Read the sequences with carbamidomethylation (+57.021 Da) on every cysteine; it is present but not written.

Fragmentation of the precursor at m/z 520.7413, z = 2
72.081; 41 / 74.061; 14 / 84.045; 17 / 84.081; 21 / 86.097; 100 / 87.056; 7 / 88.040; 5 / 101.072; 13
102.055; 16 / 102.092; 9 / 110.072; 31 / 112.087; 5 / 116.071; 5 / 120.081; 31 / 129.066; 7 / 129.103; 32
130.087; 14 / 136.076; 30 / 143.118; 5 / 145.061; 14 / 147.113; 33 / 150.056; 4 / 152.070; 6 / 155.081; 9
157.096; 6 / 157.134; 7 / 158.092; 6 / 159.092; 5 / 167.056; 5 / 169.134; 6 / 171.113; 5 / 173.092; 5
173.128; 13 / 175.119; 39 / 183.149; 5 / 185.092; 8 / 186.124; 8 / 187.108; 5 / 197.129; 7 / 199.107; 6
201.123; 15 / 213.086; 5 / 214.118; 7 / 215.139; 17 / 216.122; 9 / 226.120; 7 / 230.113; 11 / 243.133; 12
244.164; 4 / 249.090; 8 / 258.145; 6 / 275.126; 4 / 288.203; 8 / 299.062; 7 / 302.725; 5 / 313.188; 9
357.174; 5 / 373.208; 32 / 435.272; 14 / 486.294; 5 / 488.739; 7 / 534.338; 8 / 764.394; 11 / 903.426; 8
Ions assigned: 175.119 is y1 +R, 288.203 is y2 +L, 435.272 is y3 +F, 534.338 is y4 +V, 764.394 is y6 +DD, 158.092 is y1-NH3, 213.086 is b2-CH4SO, 249.090 is a2, 488.739 is precursor-CH4SO^2, 72.081 is imm(V), 84.045 is imm(E-H2O), 86.097 is imm(L/I), 88.040 is imm(D), 102.055 is imm(E), 112.087 is imm(R-NH3), 120.081 is imm(F)
ID: M(ox)EDDVFLR
Estimated confidence: 0.99
Alternatives: none found
Molecular formula: C44H69N11O16S
Error: +3.5 ppm
Intensity explained: 39%
Bond coverage: 5 of 7
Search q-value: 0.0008
Protein's organism: Caenorhabditis elegans
Observed mass: 1039.468 Da
Stretches of unproven order: M1-E2

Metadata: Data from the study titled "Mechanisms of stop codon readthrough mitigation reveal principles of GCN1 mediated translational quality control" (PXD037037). Organisms in this study: Caenorhabditis elegans and Homo sapiens. For digestion, trypsin was used. Fragmentation was carried out by HCD, with Q Exactive HF as the instrument.